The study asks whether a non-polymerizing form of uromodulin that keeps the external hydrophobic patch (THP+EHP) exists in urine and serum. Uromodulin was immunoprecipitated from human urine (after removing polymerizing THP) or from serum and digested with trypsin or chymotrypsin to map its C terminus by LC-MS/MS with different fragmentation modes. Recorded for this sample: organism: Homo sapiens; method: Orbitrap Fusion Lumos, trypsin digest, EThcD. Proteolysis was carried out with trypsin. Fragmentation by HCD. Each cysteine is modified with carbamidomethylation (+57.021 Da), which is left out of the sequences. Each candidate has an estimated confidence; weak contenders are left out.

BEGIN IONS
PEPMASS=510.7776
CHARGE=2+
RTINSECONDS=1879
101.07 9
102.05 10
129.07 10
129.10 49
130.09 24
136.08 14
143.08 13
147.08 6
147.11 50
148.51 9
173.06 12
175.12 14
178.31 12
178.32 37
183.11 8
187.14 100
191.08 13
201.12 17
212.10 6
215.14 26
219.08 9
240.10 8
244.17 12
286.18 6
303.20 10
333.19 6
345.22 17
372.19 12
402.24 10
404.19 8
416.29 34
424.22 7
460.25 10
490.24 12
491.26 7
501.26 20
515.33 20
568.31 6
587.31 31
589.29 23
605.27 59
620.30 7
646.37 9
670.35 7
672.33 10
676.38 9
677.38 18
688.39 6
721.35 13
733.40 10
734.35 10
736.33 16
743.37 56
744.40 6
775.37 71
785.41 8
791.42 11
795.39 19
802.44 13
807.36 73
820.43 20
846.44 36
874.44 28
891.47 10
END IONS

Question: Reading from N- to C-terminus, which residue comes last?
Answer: Lysine, written K.

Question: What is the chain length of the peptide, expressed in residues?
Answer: The peptide has 9 residues.

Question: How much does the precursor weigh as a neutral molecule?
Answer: Computed: 1019.541 Da. Method: (m/z − 1.00728) × 2.

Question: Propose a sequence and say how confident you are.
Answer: RFADDLGVK - confident

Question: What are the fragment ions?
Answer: 129.10 = y1-H2O; 130.09 = y1-NH3; 147.11 = y1; 286.18 = y3-NH3; 303.20 = y3; 416.29 = y4; 490.24 = b4; 605.27 = b5; 775.37 = b7; 846.44 = a8; 874.44 = b8

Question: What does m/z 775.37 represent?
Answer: For m/z 775.37, the assignment is b7: the first 7 residues (RFADDLG), charge 1+.

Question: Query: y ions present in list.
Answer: y1, y3 and y4.